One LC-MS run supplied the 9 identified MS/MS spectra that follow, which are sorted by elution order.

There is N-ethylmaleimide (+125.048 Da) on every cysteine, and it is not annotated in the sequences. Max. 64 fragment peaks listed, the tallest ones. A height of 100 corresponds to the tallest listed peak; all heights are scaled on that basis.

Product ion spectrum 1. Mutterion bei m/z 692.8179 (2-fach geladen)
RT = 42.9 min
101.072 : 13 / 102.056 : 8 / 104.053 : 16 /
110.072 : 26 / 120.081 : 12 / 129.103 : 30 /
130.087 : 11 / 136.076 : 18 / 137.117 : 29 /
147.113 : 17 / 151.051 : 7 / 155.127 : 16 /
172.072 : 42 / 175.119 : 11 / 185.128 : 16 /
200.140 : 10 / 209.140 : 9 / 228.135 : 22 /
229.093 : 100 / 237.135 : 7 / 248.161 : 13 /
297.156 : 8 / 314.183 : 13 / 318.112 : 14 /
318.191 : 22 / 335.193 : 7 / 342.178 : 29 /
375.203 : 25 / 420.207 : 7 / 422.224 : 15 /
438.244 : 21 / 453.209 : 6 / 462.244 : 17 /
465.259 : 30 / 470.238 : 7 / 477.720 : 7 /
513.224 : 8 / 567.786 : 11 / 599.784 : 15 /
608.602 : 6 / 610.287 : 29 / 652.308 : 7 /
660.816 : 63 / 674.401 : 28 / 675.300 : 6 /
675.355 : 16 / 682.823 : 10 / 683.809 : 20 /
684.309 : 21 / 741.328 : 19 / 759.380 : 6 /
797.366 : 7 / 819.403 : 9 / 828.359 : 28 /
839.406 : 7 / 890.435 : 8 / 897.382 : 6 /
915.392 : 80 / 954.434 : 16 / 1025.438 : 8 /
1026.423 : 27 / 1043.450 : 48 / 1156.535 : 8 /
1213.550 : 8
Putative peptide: NGGLQSSMGMSSTK 99%
Annotated peaks: 147.113 y1+; 248.161 y2+; 335.193 y3+; 422.224 y4+; 610.287 y6+; 741.328 y7+; 828.359 y8+; 915.392 y9+; 1043.450 y10+; 1156.535 y11+; 1213.550 y12+; 172.072 b2+; 229.093 b3+; 342.178 b4+; 470.238 b5+; 129.103 y1-H2O+; 130.087 y1-NH3+; 897.382 y9-H2O+; 1025.438 y10-H2O+; 1026.423 y10-NH3+; 513.224 y10-H2O++; 453.209 b5-NH3+; 314.183 a4+; 683.809 p-H2O++; 228.135 int. GGL; 101.072 imm. Q; 104.053 imm. M; 684.309 p-H2O++ isotope

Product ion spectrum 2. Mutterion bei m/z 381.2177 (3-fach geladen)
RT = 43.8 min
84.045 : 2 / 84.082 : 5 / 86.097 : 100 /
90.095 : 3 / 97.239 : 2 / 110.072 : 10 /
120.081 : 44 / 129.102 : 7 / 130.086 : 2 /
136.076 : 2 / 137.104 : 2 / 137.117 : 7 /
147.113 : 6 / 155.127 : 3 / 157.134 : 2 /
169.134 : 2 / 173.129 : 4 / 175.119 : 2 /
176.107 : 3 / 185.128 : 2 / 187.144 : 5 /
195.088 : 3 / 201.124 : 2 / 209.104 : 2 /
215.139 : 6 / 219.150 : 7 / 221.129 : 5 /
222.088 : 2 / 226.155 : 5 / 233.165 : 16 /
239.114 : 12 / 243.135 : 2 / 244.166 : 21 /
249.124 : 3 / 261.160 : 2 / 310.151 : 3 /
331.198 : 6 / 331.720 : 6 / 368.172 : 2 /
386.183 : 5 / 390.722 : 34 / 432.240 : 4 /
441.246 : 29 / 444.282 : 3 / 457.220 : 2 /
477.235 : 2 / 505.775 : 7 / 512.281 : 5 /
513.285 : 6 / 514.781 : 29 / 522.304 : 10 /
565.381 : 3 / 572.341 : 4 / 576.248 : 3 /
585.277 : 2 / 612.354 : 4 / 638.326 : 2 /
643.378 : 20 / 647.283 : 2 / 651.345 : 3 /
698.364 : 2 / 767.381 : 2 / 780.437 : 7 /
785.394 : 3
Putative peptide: LFTHAQLSPK 99%
Annotated peaks: 147.113 y1+; 244.166 y2+; 331.198 y3+; 444.282 y4+; 572.341 y5+; 643.378 y6+; 780.437 y7+; 390.722 y7++; 441.246 y8++; 514.781 y9++; 261.160 b2+; 698.364 b6+; 129.102 y1-H2O+; 130.086 y1-NH3+; 226.155 y2-H2O+; 432.240 y8-H2O++; 505.775 y9-H2O++; 233.165 a2+; 173.129 int. LS-CO; 201.124 int. LS; 209.104 int. HA; 221.129 int. FT-CO; 239.114 int. TH; 249.124 int. FT; 310.151 int. THA; 368.172 int. FTH-H2O; 386.183 int. FTH; 457.220 int. FTHA; 84.045 imm. Q-NH3; 84.082 imm. K-NH3; 86.097 imm. L/I; 110.072 imm. H; 120.081 imm. F

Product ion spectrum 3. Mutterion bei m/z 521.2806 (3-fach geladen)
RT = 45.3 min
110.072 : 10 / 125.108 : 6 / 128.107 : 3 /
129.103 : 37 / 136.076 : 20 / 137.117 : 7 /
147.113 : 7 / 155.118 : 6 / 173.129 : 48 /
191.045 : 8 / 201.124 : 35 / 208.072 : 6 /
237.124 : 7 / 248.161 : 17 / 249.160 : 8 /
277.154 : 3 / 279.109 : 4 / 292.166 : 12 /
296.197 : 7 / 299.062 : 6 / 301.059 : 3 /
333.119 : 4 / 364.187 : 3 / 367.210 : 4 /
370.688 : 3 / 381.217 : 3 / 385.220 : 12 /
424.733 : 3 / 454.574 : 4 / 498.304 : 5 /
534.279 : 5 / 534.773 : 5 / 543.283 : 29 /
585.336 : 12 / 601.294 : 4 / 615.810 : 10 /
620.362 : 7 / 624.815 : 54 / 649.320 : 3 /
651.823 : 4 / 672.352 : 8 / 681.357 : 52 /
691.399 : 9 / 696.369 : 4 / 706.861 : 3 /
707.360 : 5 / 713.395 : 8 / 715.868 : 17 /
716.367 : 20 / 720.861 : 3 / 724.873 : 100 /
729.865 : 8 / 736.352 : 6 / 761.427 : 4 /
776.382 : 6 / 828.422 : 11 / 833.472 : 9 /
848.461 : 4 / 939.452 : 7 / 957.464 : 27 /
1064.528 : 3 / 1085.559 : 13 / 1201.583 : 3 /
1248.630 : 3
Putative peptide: LSLYKEDQSLHTK 99%
Annotated peaks: 147.113 y1+; 248.161 y2+; 385.220 y3+; 498.304 y4+; 585.336 y5+; 713.395 y6+; 828.422 y7+; 957.464 y8+; 1085.559 y9+; 543.283 y9++; 1248.630 y10+; 624.815 y10++; 681.357 y11++; 454.574 y11+++; 724.873 y12++; 201.124 b2+; 1064.528 b9+; 129.103 y1-H2O+; 367.210 y3-H2O+; 696.369 y6-NH3+; 939.452 y8-H2O+; 534.279 y9-H2O++; 534.773 y9-NH3++; 615.810 y10-H2O++; 672.352 y11-H2O++; 715.868 y12-H2O++; 716.367 y12-NH3++; 296.197 b3-H2O+; 649.320 b11-NH3++; 173.129 a2+; 249.160 int. LY-CO; 277.154 int. LY; 292.166 int. YK; 364.187 int. SLY; 110.072 imm. H; 136.076 imm. Y

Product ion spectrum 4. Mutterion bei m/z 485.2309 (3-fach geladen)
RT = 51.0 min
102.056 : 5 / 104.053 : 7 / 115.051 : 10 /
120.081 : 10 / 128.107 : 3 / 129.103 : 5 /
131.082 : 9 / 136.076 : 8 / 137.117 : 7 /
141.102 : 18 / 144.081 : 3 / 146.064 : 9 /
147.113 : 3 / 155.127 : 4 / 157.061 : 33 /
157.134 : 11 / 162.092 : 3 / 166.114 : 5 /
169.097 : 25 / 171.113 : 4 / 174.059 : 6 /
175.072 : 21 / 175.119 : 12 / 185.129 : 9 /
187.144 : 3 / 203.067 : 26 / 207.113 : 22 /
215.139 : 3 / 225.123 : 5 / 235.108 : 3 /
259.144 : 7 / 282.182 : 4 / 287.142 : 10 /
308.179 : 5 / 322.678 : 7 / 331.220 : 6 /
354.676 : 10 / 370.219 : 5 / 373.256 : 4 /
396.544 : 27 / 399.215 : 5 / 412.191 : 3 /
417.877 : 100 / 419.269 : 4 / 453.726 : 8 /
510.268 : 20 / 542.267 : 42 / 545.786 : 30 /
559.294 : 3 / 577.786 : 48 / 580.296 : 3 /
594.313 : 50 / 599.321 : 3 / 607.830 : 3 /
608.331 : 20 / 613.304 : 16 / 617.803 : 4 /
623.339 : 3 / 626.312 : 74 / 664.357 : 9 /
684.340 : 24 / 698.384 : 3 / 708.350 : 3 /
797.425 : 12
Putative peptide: SDPAIFDM[+15.9949]TERR 99%
Annotated peaks: 175.119 y1+; 331.220 y2+; 166.114 y2++; 708.350 y5+; 354.676 y5++; 412.191 y6++; 542.267 y8++; 577.786 y9++; 626.312 y10++; 417.877 y10+++; 203.067 b2+; 322.678 y5-CH4SO++; 510.268 y8-CH4SO++; 545.786 y9-CH4SO++; 594.313 y10-CH4SO++; 617.803 y10-NH3++; 613.304 b6-H2O+; 175.072 a2+; 282.182 int. PAI; 102.056 imm. E; 104.053 imm. M; 120.081 imm. F

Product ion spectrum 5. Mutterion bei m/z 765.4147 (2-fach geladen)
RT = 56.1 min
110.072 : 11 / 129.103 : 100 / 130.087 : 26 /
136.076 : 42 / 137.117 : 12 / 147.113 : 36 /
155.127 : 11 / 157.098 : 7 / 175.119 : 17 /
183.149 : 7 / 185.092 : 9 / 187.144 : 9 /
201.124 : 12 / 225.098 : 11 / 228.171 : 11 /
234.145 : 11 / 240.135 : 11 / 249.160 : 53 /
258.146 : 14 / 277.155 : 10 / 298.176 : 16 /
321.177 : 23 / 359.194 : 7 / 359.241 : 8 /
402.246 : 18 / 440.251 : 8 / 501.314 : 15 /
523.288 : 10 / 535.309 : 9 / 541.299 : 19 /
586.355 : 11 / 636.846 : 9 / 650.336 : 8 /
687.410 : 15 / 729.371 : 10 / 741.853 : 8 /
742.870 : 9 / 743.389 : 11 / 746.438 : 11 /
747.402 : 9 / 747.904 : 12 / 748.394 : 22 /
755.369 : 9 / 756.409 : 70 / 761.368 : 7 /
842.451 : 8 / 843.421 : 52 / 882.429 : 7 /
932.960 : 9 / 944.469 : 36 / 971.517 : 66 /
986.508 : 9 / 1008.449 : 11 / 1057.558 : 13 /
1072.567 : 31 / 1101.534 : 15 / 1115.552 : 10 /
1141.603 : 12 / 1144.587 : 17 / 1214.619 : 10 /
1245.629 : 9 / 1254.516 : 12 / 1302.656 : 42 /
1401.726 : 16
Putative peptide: KVGTSLTPEEEALR 99%
Annotated peaks: 175.119 y1+; 359.241 y3+; 843.421 y7+; 944.469 y8+; 1057.558 y9+; 1144.587 y10+; 1245.629 y11+; 1302.656 y12+; 1401.726 y13+; 228.171 b2+; 586.355 b6+; 687.410 b7+; 756.409 p-H2O++; 240.135 int. VGT-H2O; 258.146 int. VGT; 359.194 int. GTSL

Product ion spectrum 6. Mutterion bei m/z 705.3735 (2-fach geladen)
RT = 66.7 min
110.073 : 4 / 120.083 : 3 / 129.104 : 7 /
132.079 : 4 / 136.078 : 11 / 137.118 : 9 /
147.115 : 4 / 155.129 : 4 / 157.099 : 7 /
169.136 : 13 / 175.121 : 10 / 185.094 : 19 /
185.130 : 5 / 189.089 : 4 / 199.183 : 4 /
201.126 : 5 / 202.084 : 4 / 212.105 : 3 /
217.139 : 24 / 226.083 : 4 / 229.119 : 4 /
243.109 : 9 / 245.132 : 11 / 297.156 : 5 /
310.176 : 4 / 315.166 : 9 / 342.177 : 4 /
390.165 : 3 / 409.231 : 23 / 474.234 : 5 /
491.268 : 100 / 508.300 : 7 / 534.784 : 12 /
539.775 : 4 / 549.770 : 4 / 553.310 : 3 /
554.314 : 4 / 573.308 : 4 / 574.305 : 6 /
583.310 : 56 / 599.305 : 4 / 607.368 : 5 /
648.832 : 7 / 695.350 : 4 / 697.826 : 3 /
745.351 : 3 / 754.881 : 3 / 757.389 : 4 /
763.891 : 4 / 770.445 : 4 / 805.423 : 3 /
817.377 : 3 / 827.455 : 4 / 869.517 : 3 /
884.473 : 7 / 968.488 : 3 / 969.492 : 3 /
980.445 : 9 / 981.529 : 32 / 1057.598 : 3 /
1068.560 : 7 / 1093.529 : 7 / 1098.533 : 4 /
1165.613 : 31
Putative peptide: IMPSPGGYVVPHR 99%
Annotated peaks: 175.121 y1+; 409.231 y3+; 508.300 y4+; 607.368 y5+; 827.455 y7+; 884.473 y8+; 981.529 y9+; 491.268 y9++; 1068.560 y10+; 534.784 y10++; 1165.613 y11+; 583.310 y11++; 648.832 y12++; 245.132 b2+; 574.305 y11-H2O++; 217.139 a2+; 157.099 int. PS-CO; 185.094 int. PS; 212.105 int. PGG; 474.234 int. PGGYV; 573.308 int. PGGYVV; 110.073 imm. H; 136.078 imm. Y

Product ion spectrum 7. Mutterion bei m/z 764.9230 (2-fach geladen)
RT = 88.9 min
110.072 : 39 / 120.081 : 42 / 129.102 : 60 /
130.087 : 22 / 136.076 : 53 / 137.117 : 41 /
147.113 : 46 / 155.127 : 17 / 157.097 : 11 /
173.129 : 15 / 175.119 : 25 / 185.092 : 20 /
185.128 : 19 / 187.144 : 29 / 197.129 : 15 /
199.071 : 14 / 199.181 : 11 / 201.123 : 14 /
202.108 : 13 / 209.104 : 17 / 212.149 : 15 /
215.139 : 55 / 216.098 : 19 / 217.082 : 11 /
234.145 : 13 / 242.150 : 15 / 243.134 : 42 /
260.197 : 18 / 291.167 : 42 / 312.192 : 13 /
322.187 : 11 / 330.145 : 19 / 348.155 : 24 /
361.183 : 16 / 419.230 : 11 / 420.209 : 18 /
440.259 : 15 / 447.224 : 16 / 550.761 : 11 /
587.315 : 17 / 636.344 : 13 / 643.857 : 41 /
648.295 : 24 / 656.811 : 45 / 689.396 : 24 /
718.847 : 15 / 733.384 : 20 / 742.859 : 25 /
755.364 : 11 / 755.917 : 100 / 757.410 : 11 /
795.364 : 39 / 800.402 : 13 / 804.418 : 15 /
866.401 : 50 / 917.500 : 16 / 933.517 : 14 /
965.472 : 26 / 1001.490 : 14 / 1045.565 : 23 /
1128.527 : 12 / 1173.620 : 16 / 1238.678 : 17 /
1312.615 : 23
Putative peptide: ELLQQLDRIEGSK 99%
Annotated peaks: 147.113 y1+; 234.145 y2+; 291.167 y3+; 420.209 y4+; 689.396 y6+; 804.418 y7+; 917.500 y8+; 1045.565 y9+; 1173.620 y10+; 587.315 y10++; 643.857 y11++; 243.134 b2+; 1238.678 b10+; 129.102 y1-H2O+; 130.087 y1-NH3+; 215.139 a2+; 755.917 p-H2O++

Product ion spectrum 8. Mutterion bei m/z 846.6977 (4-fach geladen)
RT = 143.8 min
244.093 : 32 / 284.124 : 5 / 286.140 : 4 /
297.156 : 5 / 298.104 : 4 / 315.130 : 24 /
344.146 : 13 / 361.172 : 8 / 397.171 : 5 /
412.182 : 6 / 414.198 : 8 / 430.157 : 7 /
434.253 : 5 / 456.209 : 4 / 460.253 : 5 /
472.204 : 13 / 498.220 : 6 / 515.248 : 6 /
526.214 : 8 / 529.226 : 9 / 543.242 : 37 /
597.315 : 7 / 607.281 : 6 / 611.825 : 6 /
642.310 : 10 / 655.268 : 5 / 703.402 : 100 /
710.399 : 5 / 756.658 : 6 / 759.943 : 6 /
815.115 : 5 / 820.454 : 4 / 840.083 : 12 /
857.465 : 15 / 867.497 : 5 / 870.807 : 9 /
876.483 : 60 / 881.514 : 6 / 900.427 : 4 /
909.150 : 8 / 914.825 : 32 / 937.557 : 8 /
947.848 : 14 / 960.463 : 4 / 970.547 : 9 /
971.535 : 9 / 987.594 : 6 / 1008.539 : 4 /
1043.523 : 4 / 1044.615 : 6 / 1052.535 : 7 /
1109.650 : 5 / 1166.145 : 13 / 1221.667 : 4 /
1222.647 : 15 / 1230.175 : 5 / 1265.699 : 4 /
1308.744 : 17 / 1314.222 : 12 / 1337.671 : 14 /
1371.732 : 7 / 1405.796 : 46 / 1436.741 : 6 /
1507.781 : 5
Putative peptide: DIDQAVDPAQNEDVLNKLPPQLLFIHQGQK 99%
Annotated peaks: 460.253 y4+; 597.315 y5+; 710.399 y6+; 857.465 y7+; 970.547 y8+; 1308.744 y11+; 1405.796 y12+; 703.402 y12++; 759.943 y13++; 937.557 y16++; 1166.145 y20++; 1230.175 y21++; 820.454 y21+++; 1265.699 y22++; 1314.222 y23++; 876.483 y23+++; 1371.732 y24++; 914.825 y24+++; 947.848 y25+++; 971.535 y26+++; 344.146 b3+; 472.204 b4+; 543.242 b5+; 642.310 b6+; 1221.667 y21-NH3++; 526.214 b5-NH3+; 515.248 a5+; 244.093 int. DQ; 284.124 int. DPA; 286.140 int. AVD; 297.156 int. PAQ; 315.130 int. DQA; 412.182 int. DPAQ; 414.198 int. DQAV; 655.268 int. PAQNED

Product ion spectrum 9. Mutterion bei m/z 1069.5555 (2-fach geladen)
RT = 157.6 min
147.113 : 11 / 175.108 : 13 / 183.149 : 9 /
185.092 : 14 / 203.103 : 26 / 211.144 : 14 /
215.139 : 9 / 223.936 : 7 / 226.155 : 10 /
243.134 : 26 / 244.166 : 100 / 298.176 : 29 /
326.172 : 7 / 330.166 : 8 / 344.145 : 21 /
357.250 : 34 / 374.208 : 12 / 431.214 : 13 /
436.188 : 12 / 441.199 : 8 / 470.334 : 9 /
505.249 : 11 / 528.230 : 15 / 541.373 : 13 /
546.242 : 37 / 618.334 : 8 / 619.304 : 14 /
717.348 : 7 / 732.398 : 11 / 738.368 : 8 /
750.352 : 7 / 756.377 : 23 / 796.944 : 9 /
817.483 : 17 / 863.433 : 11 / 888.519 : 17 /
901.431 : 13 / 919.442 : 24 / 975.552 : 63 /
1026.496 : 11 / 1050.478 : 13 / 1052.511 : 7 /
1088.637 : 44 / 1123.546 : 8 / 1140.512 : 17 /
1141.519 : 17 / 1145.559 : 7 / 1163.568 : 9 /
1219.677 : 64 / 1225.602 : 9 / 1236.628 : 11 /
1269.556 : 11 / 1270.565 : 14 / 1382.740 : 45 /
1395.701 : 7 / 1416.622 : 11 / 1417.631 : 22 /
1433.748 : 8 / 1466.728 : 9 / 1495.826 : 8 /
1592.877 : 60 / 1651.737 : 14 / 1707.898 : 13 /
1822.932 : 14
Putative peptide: TTLDDPLYMLSAFEAIIPK 90%
Annotated peaks: 147.113 y1+; 244.166 y2+; 357.250 y3+; 470.334 y4+; 541.373 y5+; 817.483 y7+; 888.519 y8+; 975.552 y9+; 1088.637 y10+; 1219.677 y11+; 1382.740 y12+; 1495.826 y13+; 1592.877 y14+; 796.944 y14++; 1707.898 y15+; 1822.932 y16+; 203.103 b2+; 431.214 b4+; 546.242 b5+; 756.377 b7+; 919.442 b8+; 1050.478 b9+; 1163.568 b10+; 226.155 y2-H2O+; 185.092 b2-H2O+; 298.176 b3-H2O+; 528.230 b5-H2O+; 738.368 b7-H2O+; 901.431 b8-H2O+; 1145.559 b10-H2O+; 175.108 a2+; 183.149 int. PL-CO; 211.144 int. PL; 215.139 int. TL; 326.172 int. DPL; 330.166 int. TLD; 344.145 int. LDD; 374.208 int. PLY; 441.199 int. LDDP; 505.249 int. PLYM; 618.334 int. PLYML

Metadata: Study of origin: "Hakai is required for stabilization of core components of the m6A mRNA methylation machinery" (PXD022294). Biological source: Drosophila melanogaster. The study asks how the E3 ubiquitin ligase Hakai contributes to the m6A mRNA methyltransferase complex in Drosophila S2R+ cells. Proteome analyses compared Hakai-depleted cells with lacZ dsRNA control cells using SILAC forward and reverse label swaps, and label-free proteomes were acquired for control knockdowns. Protease for the digest: trypsin. Recorded with HCD fragmentation (instrument: Q Exactive Plus).